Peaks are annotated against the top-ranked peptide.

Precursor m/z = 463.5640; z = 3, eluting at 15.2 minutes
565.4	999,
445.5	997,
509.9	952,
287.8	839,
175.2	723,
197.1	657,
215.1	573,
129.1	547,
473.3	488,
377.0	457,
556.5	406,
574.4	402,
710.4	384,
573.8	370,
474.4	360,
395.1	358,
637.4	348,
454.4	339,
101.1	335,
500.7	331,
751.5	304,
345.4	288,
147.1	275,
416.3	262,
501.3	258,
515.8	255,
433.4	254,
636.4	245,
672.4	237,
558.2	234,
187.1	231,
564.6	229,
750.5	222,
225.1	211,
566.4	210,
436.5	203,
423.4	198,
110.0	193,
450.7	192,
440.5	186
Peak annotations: {"y1": 175.2, "a2": 215.1, "y4^2+": 287.8, "y5^2+": 345.4, "y6^2+": 395.1, "y7-18^2+": 436.5, "y7^2+": 445.5, "y8^2+": 509.9, "y9^2+": 573.8, "y4": 574.4, "y5-17 or a6": 672.4}
Proposed sequence: ELQETVDNERR
Match confidence: 0.99
Alternative assignments: nothing close
Elemental formula: C55H93N19O23
Monoisotopic mass: 1387.6692 Da
Matched intensity: 38%
Bond coverage: 7 of 10
Protein match: Uncharacterized protein (TGME49_222350, S8GJP0)
Protein positions: 283-293
Taxon: Toxoplasma gondii
Order taken from the database: E1-L2, N8-R10

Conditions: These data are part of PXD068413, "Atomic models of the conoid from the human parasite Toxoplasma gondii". Species: Toxoplasma gondii. Isolated conoid preparation run on 12% Bis-Tris SDS-PAGE, lanes cut into three sections and pooled, in-gel trypsin digestion; 2 h gradient on C18 CSH nanocolumn, Orbitrap Eclipse OT-IT-HCD. The digest was prepared with trypsin. These spectra were measured on Orbitrap Eclipse. Fragment tolerance: 0.5 m/z.